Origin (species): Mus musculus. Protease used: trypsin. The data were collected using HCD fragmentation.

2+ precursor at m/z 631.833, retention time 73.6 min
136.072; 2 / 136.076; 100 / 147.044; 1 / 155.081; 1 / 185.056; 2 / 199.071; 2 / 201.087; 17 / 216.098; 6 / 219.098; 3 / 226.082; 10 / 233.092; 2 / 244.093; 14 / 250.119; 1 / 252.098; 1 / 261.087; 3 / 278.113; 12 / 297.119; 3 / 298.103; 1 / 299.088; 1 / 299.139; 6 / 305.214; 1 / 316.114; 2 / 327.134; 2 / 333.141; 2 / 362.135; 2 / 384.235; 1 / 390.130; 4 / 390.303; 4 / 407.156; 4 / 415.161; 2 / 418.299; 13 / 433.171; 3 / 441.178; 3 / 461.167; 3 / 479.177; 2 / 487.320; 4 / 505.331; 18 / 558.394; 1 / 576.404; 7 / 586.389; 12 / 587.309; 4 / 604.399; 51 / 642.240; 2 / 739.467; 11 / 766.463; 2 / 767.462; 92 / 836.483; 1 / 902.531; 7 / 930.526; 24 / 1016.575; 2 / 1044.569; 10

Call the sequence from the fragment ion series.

In neutral form, the 2+ precursor at m/z 631.833 has a mass of 1261.651 Da.

b-ion series, N-terminus onward, starting at 1.007 (a proton):
b1 418.299: +417.292 = L/I with the terminal +304.21
b2 505.331: +87.032 = S
b3 604.399: +99.068 = V
b4 767.462: +163.063 = Y
b5 930.526: +163.064 = Y
b6 1044.569: +114.043 = N
Last b -> MH+ - H2O (whole peptide): 200.08 = a gap that could be A + E

That gives [TMTpro]-LSVYYN<gap 200.08>; these steps do not settle the rest. Read L as L or I.

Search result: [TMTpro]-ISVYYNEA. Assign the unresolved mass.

Gap 200.08 -> EA (200.080)
The peptide's calculated mass is 1261.652 Da.

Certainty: 99%
Peak identities: immonium Y = 136.076; b4 = 767.462; b3 = 604.399; b5 = 930.526; b2 = 505.331; y2-18 = 201.087; int. NE = 244.093; b1 = 418.299; b3-18 = 586.389; int. YN = 278.113; a4 = 739.467; b6 = 1044.569; int. NE-18 = 226.082; a3 = 576.404; a5 = 902.531; int. YY-28 = 299.139; int. NE-28 = 216.098; b2-18 = 487.320; int. YNE = 407.156; a1 = 390.303; y2 = 219.098; int. YYN = 441.178; y3-17 = 316.114; y3 = 333.141; int. YY = 327.134; y4-17 = 479.177; a6 = 1016.575; y5-17 = 642.240; whole tag = 305.214; int. YN-28 = 250.119